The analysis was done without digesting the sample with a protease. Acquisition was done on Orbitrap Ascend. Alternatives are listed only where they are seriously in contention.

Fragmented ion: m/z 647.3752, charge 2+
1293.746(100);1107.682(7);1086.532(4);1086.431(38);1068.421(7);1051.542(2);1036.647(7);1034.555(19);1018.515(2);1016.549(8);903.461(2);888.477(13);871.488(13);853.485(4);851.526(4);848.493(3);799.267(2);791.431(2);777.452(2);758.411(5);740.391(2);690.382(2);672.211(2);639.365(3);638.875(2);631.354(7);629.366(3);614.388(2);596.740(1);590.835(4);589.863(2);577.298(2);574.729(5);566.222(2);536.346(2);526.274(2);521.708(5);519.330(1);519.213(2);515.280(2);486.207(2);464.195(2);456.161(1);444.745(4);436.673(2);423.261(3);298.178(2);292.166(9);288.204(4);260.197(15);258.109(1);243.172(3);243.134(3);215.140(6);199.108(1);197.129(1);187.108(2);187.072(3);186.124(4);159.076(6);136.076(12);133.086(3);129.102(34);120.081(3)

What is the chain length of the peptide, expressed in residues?
The peptide has 12 residues.

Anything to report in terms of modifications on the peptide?
No.

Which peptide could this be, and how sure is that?
DAAGKTTILYKL
Conf.: very high
Also possible: -

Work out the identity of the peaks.
immonium Y 136.076 | a2 159.076 | b2 187.072 | y2-NH3 243.172 | b3 258.109 | y2 260.197 | y3 423.261 | y4 536.346 | y11^2 589.863 | b8-H2O 740.391 | b8 758.411 | y7 851.526 | b9-H2O 853.485 | b9 871.488 | b10-H2O 1016.549 | b10 1034.555 | y9 1036.647 | y10 1107.682 | precursor 1293.746

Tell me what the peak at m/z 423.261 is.
m/z 423.261, ion y3, the last 3 residues (YKL), charge 1+.

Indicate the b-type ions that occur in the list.
b2, b3, b8, b9 and b10.